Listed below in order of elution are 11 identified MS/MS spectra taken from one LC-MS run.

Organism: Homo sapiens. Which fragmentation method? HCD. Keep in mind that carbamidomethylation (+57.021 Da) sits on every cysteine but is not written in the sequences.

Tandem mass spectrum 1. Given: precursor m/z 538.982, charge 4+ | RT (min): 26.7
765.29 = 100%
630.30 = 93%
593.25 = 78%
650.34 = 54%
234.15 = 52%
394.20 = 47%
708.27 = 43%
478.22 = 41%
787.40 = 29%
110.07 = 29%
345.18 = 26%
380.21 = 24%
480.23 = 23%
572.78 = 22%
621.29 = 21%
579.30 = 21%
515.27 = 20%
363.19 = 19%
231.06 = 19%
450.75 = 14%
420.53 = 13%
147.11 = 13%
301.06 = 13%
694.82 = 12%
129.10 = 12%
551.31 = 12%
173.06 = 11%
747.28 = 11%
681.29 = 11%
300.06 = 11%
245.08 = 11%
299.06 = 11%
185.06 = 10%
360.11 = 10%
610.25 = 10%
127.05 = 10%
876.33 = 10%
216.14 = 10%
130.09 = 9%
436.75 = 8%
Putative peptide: Q(deam)RGHVAHLEDDEGDDDESK
Match probability: 98%
Runners-up: none
PTMs: deamidation on Q1; Theoretical neutral mass: 2151.8941 Da
Fragment annotation: 110.07 (imm. H) | 129.10 (y1-H2O) | 130.09 (y1-NH3) | 147.11 (y1) | 173.06 (int GD) | 216.14 (y2-H2O) | 231.06 (int DD) | 234.15 (y2) | 245.08 (int ED) | 345.18 (y3-H2O) | 360.11 (int EDD) | 363.19 (y3) | 394.20 (b7(2+)) | 420.53 (b11(3+)) | 450.75 (b8(2+)) | 478.22 (y4) | 480.23 (b4) | 515.27 (b9(2+)) | 551.31 (a5) | 572.78 (b10(2+)) | 579.30 (b5) | 593.25 (y5) | 621.29 (b11-H2O(2+)) | 630.30 (b11(2+)) | 650.34 (b6) | 694.82 (b12(2+)) | 708.27 (y6) | 747.28 (y7-H2O) | 765.29 (y7) | 787.40 (b7) | 876.33 (y8-H2O)

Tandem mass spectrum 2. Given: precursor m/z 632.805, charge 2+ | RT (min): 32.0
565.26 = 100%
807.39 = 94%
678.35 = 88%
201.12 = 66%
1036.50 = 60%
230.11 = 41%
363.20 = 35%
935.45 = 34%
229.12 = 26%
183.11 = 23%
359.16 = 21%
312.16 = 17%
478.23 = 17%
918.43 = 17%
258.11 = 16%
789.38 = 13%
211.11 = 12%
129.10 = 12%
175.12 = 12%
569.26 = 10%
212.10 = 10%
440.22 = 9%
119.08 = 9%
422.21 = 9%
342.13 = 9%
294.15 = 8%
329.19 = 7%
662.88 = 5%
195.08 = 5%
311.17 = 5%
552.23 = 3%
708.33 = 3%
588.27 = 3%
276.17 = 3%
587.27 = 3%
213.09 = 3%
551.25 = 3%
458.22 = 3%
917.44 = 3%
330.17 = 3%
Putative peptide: EVTQEISDSTR
Match probability: 99%
Runners-up: none
PTMs: none; Theoretical neutral mass: 1263.5943 Da
Fragment annotation: 175.12 (y1) | 201.12 (a2) | 211.11 (b2-H2O) | 212.10 (int TQ-H2O) | 229.12 (b2) | 230.11 (int TQ) | 258.11 (int QE) | 276.17 (y2) | 311.17 (int VTQ-H2O) | 312.16 (b3-H2O) | 329.19 (int VTQ) | 330.17 (b3) | 359.16 (int TQE) | 363.20 (y3) | 440.22 (b4-H2O) | 458.22 (b4) | 478.23 (y4) | 565.26 (y5) | 569.26 (b5-H2O) | 587.27 (b5) | 678.35 (y6) | 789.38 (y7-H2O) | 807.39 (y7) | 917.44 (y8-H2O) | 918.43 (y8-NH3) | 935.45 (y8) | 1036.50 (y9)

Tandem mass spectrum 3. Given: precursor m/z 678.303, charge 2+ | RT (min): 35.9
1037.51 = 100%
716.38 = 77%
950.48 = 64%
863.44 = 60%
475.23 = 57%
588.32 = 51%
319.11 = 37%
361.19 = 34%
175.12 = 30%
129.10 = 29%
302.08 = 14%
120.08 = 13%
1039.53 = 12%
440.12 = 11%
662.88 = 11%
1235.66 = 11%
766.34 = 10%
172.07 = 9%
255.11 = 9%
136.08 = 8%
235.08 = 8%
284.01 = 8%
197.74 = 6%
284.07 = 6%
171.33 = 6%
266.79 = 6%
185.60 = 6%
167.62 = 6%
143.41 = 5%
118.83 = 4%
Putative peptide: NGM(ox)SSFQLNGER
Match probability: 99%
Runners-up: none
PTMs: oxidation on M3; Theoretical neutral mass: 1354.5936 Da
Fragment annotation: 120.08 (imm. F) | 172.07 (b2) | 175.12 (y1) | 235.08 (int M(ox)S) | 255.11 (b3-CH4SO) | 302.08 (b3-NH3) | 319.11 (b3) | 361.19 (y3) | 475.23 (y4) | 588.32 (y5) | 716.38 (y6) | 863.44 (y7) | 950.48 (y8) | 1037.51 (y9)

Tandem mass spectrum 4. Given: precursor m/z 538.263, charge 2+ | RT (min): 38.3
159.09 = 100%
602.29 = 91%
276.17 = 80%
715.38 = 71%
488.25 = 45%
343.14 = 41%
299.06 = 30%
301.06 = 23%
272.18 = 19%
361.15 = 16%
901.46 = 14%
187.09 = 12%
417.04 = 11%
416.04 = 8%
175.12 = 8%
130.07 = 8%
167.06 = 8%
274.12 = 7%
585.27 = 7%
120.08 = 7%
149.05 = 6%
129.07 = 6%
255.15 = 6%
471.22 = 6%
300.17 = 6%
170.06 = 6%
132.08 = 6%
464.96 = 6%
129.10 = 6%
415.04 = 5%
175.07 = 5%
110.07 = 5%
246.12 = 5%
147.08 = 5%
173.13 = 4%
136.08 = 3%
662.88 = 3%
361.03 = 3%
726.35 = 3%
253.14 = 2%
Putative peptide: SSWINPDTR
Match probability: 99%
Runners-up: none
PTMs: none; Theoretical neutral mass: 1074.5094 Da
Fragment annotation: 147.08 (a2) | 159.09 (imm. W) | 175.07 (b2) | 175.12 (y1) | 246.12 (int SW-CO) | 272.18 (int WI-CO) | 274.12 (int SW) | 276.17 (y2) | 300.17 (int WI) | 343.14 (b3-H2O) | 361.15 (b3) | 471.22 (y4-NH3) | 488.25 (y4) | 585.27 (y5-NH3) | 602.29 (y5) | 715.38 (y6) | 901.46 (y7)

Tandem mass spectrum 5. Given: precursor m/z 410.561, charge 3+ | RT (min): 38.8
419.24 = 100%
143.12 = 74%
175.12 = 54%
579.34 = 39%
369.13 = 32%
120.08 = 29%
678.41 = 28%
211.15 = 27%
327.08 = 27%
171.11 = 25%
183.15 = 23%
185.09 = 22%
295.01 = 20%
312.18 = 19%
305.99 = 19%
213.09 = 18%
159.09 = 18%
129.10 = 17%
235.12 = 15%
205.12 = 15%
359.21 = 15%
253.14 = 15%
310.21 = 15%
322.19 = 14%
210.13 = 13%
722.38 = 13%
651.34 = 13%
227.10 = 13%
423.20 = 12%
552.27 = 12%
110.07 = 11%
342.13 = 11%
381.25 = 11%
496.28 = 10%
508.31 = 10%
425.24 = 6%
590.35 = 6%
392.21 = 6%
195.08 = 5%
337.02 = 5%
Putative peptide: DPEPLVAVPHR
Match probability: 99%
Runners-up: none
PTMs: none; Theoretical neutral mass: 1228.6564 Da
Fragment annotation: 110.07 (imm. H) | 175.12 (y1) | 185.09 (a2) | 195.08 (b2-H2O) | 205.12 (y3(2+)) | 213.09 (b2) | 310.21 (int PLV) | 312.18 (y2) | 342.13 (b3) | 381.25 (int PLVA) | 392.21 (y3-NH3) | 508.31 (y4) | 552.27 (b5) | 579.34 (y5) | 651.34 (b6) | 678.41 (y6) | 722.38 (b7)

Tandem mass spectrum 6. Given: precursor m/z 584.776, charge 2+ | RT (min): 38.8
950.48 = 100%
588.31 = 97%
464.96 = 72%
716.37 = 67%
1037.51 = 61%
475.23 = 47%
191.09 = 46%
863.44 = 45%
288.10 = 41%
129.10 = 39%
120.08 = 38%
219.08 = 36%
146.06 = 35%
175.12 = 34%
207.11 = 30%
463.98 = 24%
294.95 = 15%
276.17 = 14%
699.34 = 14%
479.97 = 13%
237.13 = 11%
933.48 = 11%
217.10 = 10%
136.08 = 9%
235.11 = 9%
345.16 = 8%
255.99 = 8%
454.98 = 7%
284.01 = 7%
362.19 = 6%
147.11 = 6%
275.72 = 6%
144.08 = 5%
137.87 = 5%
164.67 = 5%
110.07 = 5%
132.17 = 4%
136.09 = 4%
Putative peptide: MSSFQLNGER
Match probability: 99%
Runners-up: none
PTMs: none; Theoretical neutral mass: 1167.5343 Da
Fragment annotation: 120.08 (imm. F) | 175.12 (y1) | 191.09 (a2) | 207.11 (int SF-CO) | 217.10 (int SF-H2O) | 219.08 (b2) | 235.11 (int SF) | 288.10 (b3-H2O) | 475.23 (y4) | 588.31 (y5) | 699.34 (y6-NH3) | 716.37 (y6) | 863.44 (y7) | 950.48 (y8) | 1037.51 (y9)

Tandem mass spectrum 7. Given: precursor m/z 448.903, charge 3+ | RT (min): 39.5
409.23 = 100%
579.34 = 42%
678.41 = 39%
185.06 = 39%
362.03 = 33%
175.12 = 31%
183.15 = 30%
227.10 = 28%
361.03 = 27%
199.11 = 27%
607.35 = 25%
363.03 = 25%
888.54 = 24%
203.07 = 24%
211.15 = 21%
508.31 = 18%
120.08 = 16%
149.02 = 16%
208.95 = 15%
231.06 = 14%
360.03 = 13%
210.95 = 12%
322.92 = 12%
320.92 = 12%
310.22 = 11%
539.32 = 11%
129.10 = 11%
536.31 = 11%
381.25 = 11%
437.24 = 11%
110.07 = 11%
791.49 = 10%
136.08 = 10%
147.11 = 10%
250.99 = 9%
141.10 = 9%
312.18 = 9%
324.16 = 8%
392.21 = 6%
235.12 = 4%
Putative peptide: DDPEPLVAVPHR
Match probability: 99%
Runners-up: none
PTMs: none; Theoretical neutral mass: 1343.6834 Da
Fragment annotation: 110.07 (imm. H) | 175.12 (y1) | 183.15 (int PL-CO) | 199.11 (int PE-CO) | 203.07 (a2) | 211.15 (int PL) | 227.10 (int PE) | 231.06 (b2) | 235.12 (int PH) | 310.22 (int PLV) | 312.18 (y2) | 324.16 (int PEP) | 381.25 (int PLVA) | 392.21 (y3-NH3) | 409.23 (y3) | 437.24 (int PEPL) | 508.31 (y4) | 536.31 (int PEPLV) | 579.34 (y5) | 607.35 (int PEPLVA) | 678.41 (y6) | 791.49 (y7) | 888.54 (y8)

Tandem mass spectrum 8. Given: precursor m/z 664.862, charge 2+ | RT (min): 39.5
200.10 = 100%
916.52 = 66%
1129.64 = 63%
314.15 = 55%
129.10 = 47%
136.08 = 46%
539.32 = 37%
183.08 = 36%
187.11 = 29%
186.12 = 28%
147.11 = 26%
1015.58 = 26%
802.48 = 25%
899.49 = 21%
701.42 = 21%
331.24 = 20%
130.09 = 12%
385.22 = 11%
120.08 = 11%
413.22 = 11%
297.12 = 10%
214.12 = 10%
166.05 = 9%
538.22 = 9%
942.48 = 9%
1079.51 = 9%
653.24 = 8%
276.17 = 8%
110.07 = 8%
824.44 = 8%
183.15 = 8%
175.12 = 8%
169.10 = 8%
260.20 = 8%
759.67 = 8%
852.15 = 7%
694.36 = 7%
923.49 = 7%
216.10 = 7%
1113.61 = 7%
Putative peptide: (carb)-RNVNTGELAAIK
Match probability: 90%
Runners-up: none
PTMs: carbamylation on the N-terminus; Theoretical neutral mass: 1327.7208 Da
Fragment annotation: 129.10 (y1-H2O) | 130.09 (y1-NH3) | 147.11 (y1) | 260.20 (y2) | 331.24 (y3) | 701.42 (y7) | 802.48 (y8) | 899.49 (y9-NH3) | 916.52 (y9) | 1015.58 (y10) | 1129.64 (y11)

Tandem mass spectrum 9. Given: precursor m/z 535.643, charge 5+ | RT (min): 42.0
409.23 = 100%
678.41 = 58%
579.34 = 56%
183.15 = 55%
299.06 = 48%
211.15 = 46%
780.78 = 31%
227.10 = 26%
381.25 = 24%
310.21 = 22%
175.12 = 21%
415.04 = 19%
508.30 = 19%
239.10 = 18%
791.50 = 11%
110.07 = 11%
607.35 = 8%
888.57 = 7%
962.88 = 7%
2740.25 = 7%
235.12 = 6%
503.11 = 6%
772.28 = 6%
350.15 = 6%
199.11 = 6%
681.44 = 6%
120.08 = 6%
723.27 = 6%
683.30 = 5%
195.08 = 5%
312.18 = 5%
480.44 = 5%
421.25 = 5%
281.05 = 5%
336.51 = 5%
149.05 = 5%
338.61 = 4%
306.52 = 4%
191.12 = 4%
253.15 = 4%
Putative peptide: PDHSTYHDFDDDDPEPLVAVPHR
Match probability: 90%
Runners-up: none
PTMs: none; Theoretical neutral mass: 2673.1732 Da
Fragment annotation: 110.07 (imm. H) | 120.08 (imm. F) | 175.12 (y1) | 183.15 (int PL-CO) | 195.08 (b2-H2O) | 199.11 (int PE-CO) | 211.15 (int PL) | 227.10 (int PE) | 235.12 (int PH) | 310.21 (int PLV) | 312.18 (y2) | 350.15 (b3) | 381.25 (int PLVA) | 409.23 (y3) | 508.30 (y4) | 579.34 (y5) | 607.35 (int PEPLVA) | 678.41 (y6) | 723.27 (b12(2+)) | 780.78 (b13(2+)) | 791.50 (y7)

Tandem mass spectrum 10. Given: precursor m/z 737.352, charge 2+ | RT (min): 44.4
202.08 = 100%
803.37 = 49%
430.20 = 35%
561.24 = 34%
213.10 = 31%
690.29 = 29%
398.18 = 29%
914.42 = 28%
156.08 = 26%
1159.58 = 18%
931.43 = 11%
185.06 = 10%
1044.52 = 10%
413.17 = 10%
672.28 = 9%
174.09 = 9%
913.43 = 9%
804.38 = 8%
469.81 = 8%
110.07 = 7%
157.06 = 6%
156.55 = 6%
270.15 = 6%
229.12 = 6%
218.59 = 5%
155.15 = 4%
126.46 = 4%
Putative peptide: SNLDLQLEYGQGH
Match probability: 99%
Runners-up: none
PTMs: none; Theoretical neutral mass: 1472.6896 Da
Fragment annotation: 110.07 (imm. H) | 156.08 (y1) | 174.09 (a2) | 185.06 (b2-NH3) | 202.08 (b2) | 213.10 (y2) | 229.12 (int LD) | 398.18 (y4) | 413.17 (b4-NH3) | 430.20 (b4) | 561.24 (y5) | 672.28 (y6-H2O) | 690.29 (y6) | 803.37 (y7) | 913.43 (y8-H2O) | 931.43 (y8) | 1044.52 (y9)

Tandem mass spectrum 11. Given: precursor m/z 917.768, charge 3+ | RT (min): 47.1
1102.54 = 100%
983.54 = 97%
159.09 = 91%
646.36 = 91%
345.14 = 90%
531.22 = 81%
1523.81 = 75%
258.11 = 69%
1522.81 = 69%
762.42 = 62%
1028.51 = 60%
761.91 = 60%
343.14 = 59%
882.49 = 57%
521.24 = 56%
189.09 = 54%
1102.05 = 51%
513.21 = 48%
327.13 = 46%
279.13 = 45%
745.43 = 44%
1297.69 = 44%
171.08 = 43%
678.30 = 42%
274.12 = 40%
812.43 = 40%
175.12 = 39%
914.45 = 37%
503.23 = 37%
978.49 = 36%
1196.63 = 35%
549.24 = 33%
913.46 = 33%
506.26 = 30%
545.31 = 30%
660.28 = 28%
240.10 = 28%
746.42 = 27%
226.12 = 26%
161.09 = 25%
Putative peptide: STSSWFTESDTPQTNVTHVTQLER
Match probability: 99%
Runners-up: none
PTMs: none; Theoretical neutral mass: 2750.2784 Da
Fragment annotation: 159.09 (imm. W) | 161.09 (a2) | 171.08 (b2-H2O) | 175.12 (y1) | 189.09 (b2) | 226.12 (int PQ) | 258.11 (b3-H2O) | 274.12 (int SW) | 345.14 (b4-H2O) | 521.24 (a5) | 531.22 (b5-H2O) | 545.31 (y4) | 549.24 (b5) | 646.36 (y5) | 678.30 (b6-H2O) | 745.43 (y6) | 761.91 (y13(2+)) | 762.42 (y13(2+) 13C) | 812.43 (y14(2+)) | 882.49 (y7) | 913.46 (y16(2+)) | 983.54 (y8) | 1028.51 (y18(2+)) | 1102.05 (y19(2+)) | 1102.54 (y19(2+) 13C) | 1196.63 (y10) | 1297.69 (y11) | 1522.81 (y13) | 1523.81 (y13 13C)